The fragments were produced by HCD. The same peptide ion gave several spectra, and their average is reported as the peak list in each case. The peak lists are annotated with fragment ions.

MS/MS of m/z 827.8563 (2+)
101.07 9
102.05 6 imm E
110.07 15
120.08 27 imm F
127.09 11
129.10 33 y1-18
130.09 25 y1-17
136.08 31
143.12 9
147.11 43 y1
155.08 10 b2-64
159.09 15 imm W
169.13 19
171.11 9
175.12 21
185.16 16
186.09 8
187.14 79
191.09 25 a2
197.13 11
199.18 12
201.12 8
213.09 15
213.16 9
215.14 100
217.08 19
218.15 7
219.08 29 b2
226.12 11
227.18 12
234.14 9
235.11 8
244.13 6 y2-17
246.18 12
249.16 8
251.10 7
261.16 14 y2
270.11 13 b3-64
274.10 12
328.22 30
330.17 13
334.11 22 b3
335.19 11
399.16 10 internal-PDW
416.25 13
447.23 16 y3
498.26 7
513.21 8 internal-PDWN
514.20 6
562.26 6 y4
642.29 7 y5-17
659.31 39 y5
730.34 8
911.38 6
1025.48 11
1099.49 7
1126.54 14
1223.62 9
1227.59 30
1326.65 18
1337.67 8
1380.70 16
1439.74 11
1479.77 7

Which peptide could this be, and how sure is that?
M(ox)ADFEDSLAPDWNK [high]

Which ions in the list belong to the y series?
y1, y2, y3, y4 and y5.

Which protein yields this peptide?
Malate synthase A (aceB, P08997), residues 115 to 128.

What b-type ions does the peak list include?
b2 and b3.

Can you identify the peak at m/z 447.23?
Ion: y3. m/z: 447.23. Corresponds to the last 3 residues (WNK), charge 1+.